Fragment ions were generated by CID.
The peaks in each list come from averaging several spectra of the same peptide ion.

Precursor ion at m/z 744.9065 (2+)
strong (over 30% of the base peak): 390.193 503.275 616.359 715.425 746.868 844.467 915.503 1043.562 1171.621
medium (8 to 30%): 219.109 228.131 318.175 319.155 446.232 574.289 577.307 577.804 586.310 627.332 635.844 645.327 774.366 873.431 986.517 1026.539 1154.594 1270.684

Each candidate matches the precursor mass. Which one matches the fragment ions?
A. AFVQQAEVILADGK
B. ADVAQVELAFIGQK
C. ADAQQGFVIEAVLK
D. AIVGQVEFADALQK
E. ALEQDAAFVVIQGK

Option A. b and y ion matches: 20 for A, 0 for B, 1 for C, 2 for D and 0 for E.

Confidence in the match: 0.99
Assigned peaks: 219.109 (b2); 228.131 (VQ internal); 318.175 (b3); 319.155 (y3); 390.193 (y4); 446.232 (b4); 503.275 (y5); 574.289 (b5); 577.307 (y11-18^2); 577.804 (y11-17^2); 586.310 (y11^2); 616.359 (y6); 635.844 (y12^2); 645.327 (b6); 715.425 (y7); 774.366 (b7); 844.467 (y8); 873.431 (b8); 915.503 (y9); 986.517 (b9); 1026.539 (y10-17); 1043.562 (y10); 1154.594 (y11-17); 1171.621 (y11); 1270.684 (y12)